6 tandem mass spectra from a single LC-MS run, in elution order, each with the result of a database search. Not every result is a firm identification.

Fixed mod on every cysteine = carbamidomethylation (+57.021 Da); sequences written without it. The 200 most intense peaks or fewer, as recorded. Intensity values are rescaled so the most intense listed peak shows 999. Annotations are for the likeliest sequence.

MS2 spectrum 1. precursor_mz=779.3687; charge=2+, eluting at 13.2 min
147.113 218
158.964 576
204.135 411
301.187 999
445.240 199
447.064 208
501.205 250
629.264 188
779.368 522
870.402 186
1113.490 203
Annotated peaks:
ion	m/z
y1	147.113
y2	204.135
y3	301.187
y5	445.240
b5	501.205
b7	629.264
b9	870.402
b12	1113.490
parent^2	779.368
Possible sequences:
  GDRGDAGP[Oxidation]KGADGSPGK	less likely

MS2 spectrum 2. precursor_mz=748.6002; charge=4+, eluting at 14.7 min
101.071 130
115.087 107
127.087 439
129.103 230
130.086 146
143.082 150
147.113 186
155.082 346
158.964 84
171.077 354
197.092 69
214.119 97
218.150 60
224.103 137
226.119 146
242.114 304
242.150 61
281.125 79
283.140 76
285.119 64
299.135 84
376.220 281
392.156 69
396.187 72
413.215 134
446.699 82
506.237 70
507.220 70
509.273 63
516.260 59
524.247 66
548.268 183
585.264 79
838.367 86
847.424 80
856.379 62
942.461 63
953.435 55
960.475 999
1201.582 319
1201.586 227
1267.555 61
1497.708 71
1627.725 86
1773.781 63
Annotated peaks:
ion	m/z
y1	147.113
y2	218.150
y4	376.220
y6	548.268
y9	847.424
y10	960.475
y11^2	516.260
y13	1201.582
b2	155.082
b3	242.114
b4	299.135
b5	396.187
b6	524.247
b10	838.367
y1-H2O	129.103
y1-NH3	130.086
y10-H2O	942.461
y18-H2O	1627.725
b3-H2O	224.103
b4-H2O	281.125
b6-H2O	506.237
b6-NH3	507.220
b20-NH3	1773.781
a2	127.087
a3	214.119
int(GP[Oxidation]-CO)	143.082
int(GP[Oxidation])	171.077
int(PQ)	226.119
int(P[Oxidation]K)	242.150
int(GPQ)	283.140
int(P[Oxidation]GN)	285.119
int(P[Oxidation]KGN)	413.215
int(PP[Oxidation]GP[Oxidation]K)	509.273
int(P[Oxidation]GNKGD)	585.264
imm Q	101.071
Possible sequences:
  GPSGPQGP[Oxidation]SGPP[Oxidation]GP[Oxidation]KGNSGEP[Oxidation]GAP[Oxidation]GNKGDTGAK	less likely
  GPSGPQGP[Oxidation]SGP[Oxidation]P[Oxidation]GPKGNSGEP[Oxidation]GAP[Oxidation]GNKGDTGAK	less likely

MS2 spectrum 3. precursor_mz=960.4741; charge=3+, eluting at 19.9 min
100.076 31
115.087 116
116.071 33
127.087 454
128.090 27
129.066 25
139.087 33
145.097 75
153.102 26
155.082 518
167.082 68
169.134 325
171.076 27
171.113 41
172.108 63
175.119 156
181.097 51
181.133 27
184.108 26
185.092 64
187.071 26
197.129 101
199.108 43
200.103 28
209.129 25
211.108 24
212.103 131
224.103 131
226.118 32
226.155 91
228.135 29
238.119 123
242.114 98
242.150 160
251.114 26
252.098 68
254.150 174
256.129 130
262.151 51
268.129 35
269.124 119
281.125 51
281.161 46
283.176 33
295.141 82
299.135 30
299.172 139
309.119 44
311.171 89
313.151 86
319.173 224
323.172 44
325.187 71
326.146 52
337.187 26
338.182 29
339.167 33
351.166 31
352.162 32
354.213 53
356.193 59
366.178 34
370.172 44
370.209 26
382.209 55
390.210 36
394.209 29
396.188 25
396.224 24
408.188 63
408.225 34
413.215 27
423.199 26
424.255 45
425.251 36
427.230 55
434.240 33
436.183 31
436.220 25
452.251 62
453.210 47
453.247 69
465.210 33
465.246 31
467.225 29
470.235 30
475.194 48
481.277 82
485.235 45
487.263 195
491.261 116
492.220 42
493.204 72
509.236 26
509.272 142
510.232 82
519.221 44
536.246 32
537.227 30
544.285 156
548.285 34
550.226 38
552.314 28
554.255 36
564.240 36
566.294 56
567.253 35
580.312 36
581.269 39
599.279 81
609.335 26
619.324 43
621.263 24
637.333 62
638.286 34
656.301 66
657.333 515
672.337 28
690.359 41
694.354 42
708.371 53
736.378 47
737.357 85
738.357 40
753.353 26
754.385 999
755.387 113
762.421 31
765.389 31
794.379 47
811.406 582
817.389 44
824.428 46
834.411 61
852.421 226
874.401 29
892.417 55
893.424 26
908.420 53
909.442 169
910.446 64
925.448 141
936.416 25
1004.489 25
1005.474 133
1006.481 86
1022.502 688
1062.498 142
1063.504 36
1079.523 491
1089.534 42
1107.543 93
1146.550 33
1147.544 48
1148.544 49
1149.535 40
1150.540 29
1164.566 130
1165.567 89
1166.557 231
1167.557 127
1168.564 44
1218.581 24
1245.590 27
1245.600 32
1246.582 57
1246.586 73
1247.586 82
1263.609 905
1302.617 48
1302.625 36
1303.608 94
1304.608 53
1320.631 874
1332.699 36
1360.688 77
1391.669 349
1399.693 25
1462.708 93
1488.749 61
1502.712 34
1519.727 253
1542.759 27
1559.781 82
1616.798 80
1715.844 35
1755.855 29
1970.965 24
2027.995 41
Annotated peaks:
ion	m/z
y1	175.119
y2	262.151
y3	319.173
y4	390.210
y5	487.263
y6	544.285
y7	657.333
y8	754.385
y9	811.406
y10	925.448
y11	1022.502
y12	1079.523
y13	1166.557
y14	1263.609
y15	1320.631
y16	1391.669
y17	1462.708
y18	1519.727
y20	1715.844
y23	1970.965
y24	2027.995
b2	171.076
b3	299.172
b4	356.193
b5	485.235
b6	599.279
b7	656.301
b8	753.353
b9	852.421
b10	909.442
b12	1107.543
b13	1164.566
b15	1360.688
b17	1488.749
b18	1559.781
b19	1616.798
b29^2	1245.600
y5-NH3	470.235
y8-H2O	736.378
y8-NH3	737.357
y9-NH3	794.379
y10-NH3	908.420
y11-H2O	1004.489
y11-NH3	1005.474
y12-NH3	1062.498
y13-H2O	1148.544
y14-NH3	1246.582
y15-H2O	1302.617
y15-NH3	1303.608
y18-NH3	1502.712
y21-NH3	1755.855
b3-H2O	281.161
b4-H2O	338.182
b4-NH3	339.167
b5-H2O	467.225
b6-H2O	581.269
b7-H2O	638.286
b9-H2O	834.411
b10-NH3	892.417
b12-H2O	1089.534
b13-H2O	1146.550
b13-NH3	1147.544
b15-NH3^2	672.337
b16-H2O	1399.693
b18-NH3	1542.759
a9	824.428
a15	1332.699
int(GP-CO)	127.087
int(GA)	129.066
int(GP)	155.082
int(PS-H2O)	167.082
int(PV-CO)	169.134
int(PT-CO)	171.113
int(PT-H2O)	181.097
int(PN-CO)	184.108
int(PS)	185.092
int(GE)	187.071
int(PV)	197.129
int(PT)	199.108
int(GAA)	200.103
int(PP[Oxidation])	211.108
int(PN)	212.103
int(GPS-H2O)	224.103
int(AGP)	226.118
int(VGA)	228.135
int(GPT-H2O)	238.119
int(GPS)	242.114
int(P[Oxidation]K)	242.150
int(GPV)	254.150
int(GPT)	256.129
int(GPP[Oxidation])	268.129
int(NGP)	269.124
int(GPSG)	299.135
int(GPVG)	311.171
int(GPTG)	313.151
int(PVGA)	325.187
int(GPNG)	326.146
int(PNGP)	366.178
int(P[Oxidation]GPAG)	396.188
int(PVGAA)	396.224
int(PP[Oxidation]GPA)	436.220
int(PVGPT)	452.251
int(PSGPN)	453.210
int(PVGAAG)	453.247
int(PVGPTG)	509.272
int(PSGPNG)	510.232
int(PNGPP[Oxidation]G)	536.246
int(GP-CO) M+1	128.090
y8-NH3 M+1	738.357
y8 M+1	755.387
b10-NH3 M+1	893.424
b10 M+1	910.446
y11-NH3 M+1	1006.481
y12-NH3 M+1	1063.504
b13 M+1	1165.567
y13 M+1	1167.557
y13 M+2	1168.564
y14-NH3 M+1	1247.586
y15-NH3 M+1	1304.608
Possible sequences:
  GP[Oxidation]KGENGPVGPTGPVGAAGPSGPNGPP[Oxidation]GPAGSR	about even

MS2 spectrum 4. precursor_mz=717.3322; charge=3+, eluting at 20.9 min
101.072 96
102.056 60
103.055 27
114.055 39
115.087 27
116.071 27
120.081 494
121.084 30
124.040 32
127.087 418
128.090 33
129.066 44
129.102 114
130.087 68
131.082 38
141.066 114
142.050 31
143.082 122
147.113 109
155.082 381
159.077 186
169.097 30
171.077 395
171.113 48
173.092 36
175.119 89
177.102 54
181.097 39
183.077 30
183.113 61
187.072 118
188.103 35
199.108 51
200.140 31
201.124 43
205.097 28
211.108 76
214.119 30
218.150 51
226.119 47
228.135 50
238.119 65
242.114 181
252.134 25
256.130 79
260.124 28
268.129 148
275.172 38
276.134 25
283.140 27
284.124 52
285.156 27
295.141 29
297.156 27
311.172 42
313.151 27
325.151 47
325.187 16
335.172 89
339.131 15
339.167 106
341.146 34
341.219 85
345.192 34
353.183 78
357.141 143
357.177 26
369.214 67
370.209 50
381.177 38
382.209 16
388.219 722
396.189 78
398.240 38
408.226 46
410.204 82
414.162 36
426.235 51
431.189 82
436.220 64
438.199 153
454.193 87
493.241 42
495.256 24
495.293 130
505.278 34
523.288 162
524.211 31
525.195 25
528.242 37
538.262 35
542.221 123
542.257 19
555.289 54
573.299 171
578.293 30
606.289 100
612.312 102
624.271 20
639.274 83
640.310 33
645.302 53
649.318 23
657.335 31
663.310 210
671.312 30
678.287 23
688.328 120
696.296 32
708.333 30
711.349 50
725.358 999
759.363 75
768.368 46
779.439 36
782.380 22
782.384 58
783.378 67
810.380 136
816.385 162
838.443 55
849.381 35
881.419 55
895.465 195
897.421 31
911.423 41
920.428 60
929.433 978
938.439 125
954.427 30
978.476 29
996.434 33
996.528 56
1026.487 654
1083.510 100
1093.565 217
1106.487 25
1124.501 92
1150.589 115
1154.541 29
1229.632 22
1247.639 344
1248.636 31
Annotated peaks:
ion	m/z
y1	147.113
y2	218.150
y3	275.172
y4	388.219
y6	573.299
y7	688.328
y8	759.363
y9	816.385
y10	929.433
y11	1026.487
y12	1083.510
y12^2	542.257
y13	1154.541
y20^2	897.421
b2	187.072
b4	357.141
b5	454.193
b10	849.381
b13	1124.501
y1-H2O	129.102
y1-NH3	130.087
y2-H2O	200.140
y2-NH3	201.124
y4-H2O	370.209
y10-H2O	911.423
y18-H2O^2	783.378
b4-H2O	339.131
b13-H2O	1106.487
a2	159.077
int(GPA)	226.119
int(P[Oxidation]GA)	242.114
int(P[Oxidation]GP)	268.129
int(AGF)	276.134
int(GPAG)	283.140
int(GPP[Oxidation]G)	325.151
int(P[Oxidation]GPA)	339.167
int(P[Oxidation]GPP[Oxidation])	381.177
int(P[Oxidation]GPAG)	396.189
int(DGQP[Oxidation])	414.162
int(PP[Oxidation]GPA)	436.220
int(P[Oxidation]GPP[Oxidation]G)	438.199
int(PP[Oxidation]GPAG)	493.241
int(P[Oxidation]GADGQ)	542.221
imm Q	101.072
imm E	102.056
imm F	120.081
imm F M+1	121.084
Possible sequences:
  GEP[Oxidation]GPP[Oxidation]GPAGFAGPP[Oxidation]GADGQP[Oxidation]GAK	about even
  GEPGPP[Oxidation]GP[Oxidation]AGFAGPP[Oxidation]GADGQP[Oxidation]GAK	less likely
  GEPGP[Oxidation]P[Oxidation]GPAGFAGPP[Oxidation]GADGQP[Oxidation]GAK	less likely

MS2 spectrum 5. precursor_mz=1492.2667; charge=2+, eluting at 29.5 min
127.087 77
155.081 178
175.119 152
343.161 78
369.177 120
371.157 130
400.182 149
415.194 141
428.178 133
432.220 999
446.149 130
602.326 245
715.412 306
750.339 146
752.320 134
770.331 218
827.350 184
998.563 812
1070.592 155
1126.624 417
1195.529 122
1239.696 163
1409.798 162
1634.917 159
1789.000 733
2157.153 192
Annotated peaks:
ion	m/z
y1	175.119
y4	432.220
y6	602.326
y7	715.412
y10	998.563
y12	1126.624
y13	1239.696
y15	1409.798
y17	1634.917
y19	1789.000
y23	2157.153
b2	155.081
b5	428.178
b9	770.331
b10	827.350
b14	1195.529
y4-NH3	415.194
b9-H2O	752.320
a2	127.087
a5	400.182
int(P[Oxidation]GTA)	343.161
int(PP[Oxidation]GT)	369.177
int(PSGE)	371.157
Possible sequences:
  GPSGEP[Oxidation]GTAGPP[Oxidation]GTPGPQGLLGAP[Oxidation]GILGLP[Oxidation]GSR	less likely

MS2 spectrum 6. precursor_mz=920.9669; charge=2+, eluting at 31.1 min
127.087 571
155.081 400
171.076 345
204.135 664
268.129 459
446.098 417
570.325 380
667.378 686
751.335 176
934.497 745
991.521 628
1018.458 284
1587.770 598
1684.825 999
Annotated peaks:
ion	m/z
y2	204.135
y6	570.325
y7	667.378
y10	934.497
y11	991.521
y18	1587.770
y19	1684.825
int(GP-CO)	127.087
int(GP)	155.081
int(P[Oxidation]G)	171.076
int(GPP[Oxidation])	268.129
Possible sequences:
  VGPP[Oxidation]GPSGNAGPP[Oxidation]GPP[Oxidation]GPVGK	less likely

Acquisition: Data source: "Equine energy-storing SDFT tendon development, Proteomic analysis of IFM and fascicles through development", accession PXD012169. Source species: Equus caballus. The sample: material: superficial digital flexor tendon fascicles. Digest: trypsin. Spectra were acquired on Q Exactive.